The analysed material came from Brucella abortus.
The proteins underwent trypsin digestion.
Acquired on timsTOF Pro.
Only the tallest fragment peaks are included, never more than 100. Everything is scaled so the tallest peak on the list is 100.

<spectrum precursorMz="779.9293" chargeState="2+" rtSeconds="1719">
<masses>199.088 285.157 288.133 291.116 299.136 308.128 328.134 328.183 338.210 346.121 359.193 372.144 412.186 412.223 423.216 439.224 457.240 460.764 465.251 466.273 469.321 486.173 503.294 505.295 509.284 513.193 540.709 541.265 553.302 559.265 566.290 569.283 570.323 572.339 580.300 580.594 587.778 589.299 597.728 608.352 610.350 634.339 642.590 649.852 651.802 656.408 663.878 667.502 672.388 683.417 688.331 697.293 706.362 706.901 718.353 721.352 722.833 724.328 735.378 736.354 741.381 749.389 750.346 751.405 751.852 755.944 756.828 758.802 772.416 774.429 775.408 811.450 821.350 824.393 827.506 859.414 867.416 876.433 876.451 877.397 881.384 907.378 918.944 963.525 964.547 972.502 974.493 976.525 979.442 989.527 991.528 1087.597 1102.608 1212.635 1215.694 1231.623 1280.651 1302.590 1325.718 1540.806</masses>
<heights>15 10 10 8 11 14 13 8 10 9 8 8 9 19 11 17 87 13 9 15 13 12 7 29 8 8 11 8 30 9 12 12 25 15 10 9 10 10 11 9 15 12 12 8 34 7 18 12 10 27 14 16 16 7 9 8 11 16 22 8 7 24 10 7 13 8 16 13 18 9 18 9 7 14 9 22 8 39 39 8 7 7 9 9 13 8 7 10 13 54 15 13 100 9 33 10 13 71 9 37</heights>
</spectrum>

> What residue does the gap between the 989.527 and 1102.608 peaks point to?
The separation is 113.081, consistent with leucine or isoleucine (L/I) at residue mass 113.084.

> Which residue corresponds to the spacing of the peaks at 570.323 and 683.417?
Between the peaks lies a gap of 113.094, matching leucine or isoleucine (L/I), for which the residue mass is 113.084.

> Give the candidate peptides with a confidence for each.
NTQLILQNETGVTK
Estimated confidence: 0.99

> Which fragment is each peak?
y5 (505.295), y6 (634.339), y8 (876.451), y9 (989.527), y10 (1102.608), y11 (1215.694), y11(2+) (608.352), y12(2+) (672.388), b4 (457.240), b5 (570.323), b6 (683.417), b11 (1212.635), y8-NH3 (859.414), y9-NH3 (972.502), y12-NH3(2+) (663.878), b4-H2O (439.224), b5-NH3 (553.302), internal-TGVT (359.193)

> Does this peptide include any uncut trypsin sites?
None.

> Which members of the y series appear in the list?
y5, y6, y8, y9, y10, y11 and y12.